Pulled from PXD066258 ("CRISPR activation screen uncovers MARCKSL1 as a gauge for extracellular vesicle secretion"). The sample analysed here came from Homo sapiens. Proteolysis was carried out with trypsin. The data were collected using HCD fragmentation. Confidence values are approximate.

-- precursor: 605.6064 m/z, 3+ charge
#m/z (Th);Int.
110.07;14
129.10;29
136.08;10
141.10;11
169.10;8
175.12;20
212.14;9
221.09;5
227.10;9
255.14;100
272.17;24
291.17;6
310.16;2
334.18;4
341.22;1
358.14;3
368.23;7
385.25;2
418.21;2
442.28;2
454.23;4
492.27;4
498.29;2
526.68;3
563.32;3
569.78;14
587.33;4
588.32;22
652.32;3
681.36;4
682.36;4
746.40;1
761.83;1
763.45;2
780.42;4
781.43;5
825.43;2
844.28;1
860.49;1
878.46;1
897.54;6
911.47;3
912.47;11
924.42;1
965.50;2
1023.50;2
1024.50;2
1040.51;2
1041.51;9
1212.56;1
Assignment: HAPHC[+57.0215]SC[+57.0215]SDLQSLFR
How sure: high, 90%
Formula: C75H115N25O24S2 | Precursor mass error: -0.8 ppm | Precursor neutral mass: 1813.797 Da
Annotated peaks:
* 110.07 = imm(H)
* 175.12 = y1+
* 526.68 = b9++
* 763.45 = y6+
* 878.46 = y7+
* 965.50 = y8+
* 1212.56 = y10+